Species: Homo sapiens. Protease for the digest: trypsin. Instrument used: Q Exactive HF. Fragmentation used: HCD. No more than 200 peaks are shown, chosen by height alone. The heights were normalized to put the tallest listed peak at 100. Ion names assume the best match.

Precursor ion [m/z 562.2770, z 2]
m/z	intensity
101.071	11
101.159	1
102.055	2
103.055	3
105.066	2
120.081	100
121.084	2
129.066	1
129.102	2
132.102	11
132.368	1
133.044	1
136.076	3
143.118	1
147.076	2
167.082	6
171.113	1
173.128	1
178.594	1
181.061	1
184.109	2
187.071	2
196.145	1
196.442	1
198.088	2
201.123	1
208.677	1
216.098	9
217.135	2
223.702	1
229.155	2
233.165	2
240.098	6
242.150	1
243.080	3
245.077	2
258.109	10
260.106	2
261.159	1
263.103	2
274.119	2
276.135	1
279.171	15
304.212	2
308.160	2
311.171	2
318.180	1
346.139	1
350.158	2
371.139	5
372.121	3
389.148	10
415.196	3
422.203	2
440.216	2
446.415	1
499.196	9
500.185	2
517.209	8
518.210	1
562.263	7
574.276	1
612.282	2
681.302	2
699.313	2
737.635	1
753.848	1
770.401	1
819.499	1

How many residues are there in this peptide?
Residues: 9.

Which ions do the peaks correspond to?
| m/z | ion |
|---|---|
| 132.102 | y(1)+ +L |
| 279.171 | y(2)+ +F |
| 260.106 | b(2)+ +QM |
| 389.148 | b(3)+ +E |
| 517.209 | b(4)+ +Q |
| 261.159 | y(2)-H2O+ |
| 243.080 | b(2)-NH3+ |
| 371.139 | b(3)-H2O+ |
| 372.121 | b(3)-NH3+ |
| 499.196 | b(4)-H2O+ |
| 500.185 | b(4)-NH3+ |
| 612.282 | b(5)-H2O+ |
| 699.313 | b(6)-H2O+ |
| 101.071 | a(1)+ |
| 173.128 | int(IS-CO) |
| 198.088 | int(SQ-H2O) |
| 201.123 | int(IS) |
| 216.098 | int(SQ) |
| 240.098 | int(EQ-H2O) |
| 242.150 | int(QI) |
| 258.109 | int(EQ) |
| 276.135 | int(QF) |
| 102.055 | immonium E |
| 120.081 | immonium F |
| 121.084 | immonium F isotope |
| 518.210 | b(4)+ isotope |

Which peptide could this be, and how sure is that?
  QMEQISQFL: 0.99

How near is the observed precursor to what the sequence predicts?
Theory gives m/z 562.2762; the error is then +1.3 ppm.

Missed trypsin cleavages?
No.

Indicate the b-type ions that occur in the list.
b2, b3 and b4.